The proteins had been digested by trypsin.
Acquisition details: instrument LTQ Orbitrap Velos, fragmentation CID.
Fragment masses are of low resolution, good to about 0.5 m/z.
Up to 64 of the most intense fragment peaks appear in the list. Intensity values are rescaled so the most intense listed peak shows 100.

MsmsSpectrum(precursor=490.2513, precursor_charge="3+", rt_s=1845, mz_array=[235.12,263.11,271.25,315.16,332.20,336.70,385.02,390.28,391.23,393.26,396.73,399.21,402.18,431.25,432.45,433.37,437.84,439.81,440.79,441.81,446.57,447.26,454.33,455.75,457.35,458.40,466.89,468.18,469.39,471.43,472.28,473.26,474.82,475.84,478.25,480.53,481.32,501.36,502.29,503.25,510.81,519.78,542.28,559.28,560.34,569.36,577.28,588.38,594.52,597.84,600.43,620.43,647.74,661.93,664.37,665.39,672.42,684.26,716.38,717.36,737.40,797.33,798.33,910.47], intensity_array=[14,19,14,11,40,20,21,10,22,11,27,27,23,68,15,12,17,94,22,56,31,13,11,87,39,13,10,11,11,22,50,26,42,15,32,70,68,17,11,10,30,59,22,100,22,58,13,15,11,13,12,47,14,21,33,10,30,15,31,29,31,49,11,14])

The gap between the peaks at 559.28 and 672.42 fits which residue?
Taking the difference yields 113.14, in agreement with leucine or isoleucine (L/I), residue mass 113.08.

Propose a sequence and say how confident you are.
SSNHEELLQVGQK
ID confidence: very strong, 99%

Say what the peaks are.
315.16 (y3-NH3); 332.20 (y3); 336.70 (y6++); 390.28 (b7-H2O++); 393.26 (y7++); 399.21 (b7++); 431.25 (y4); 432.45 (y4 isotope); 455.75 (b8++); 519.78 (b9++); 542.28 (y5-NH3); 559.28 (y5); 560.34 (y5 isotope); 569.36 (b10++); 597.84 (b11++); 647.74 (y11++); 661.93 (b12++); 672.42 (y6); 684.26 (b6); 797.33 (b7); 798.33 (b7 isotope); 910.47 (b8)

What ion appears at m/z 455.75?
Peak at m/z 455.75, assigned b8++: the first 8 residues (SSNHEELL), charge 2+.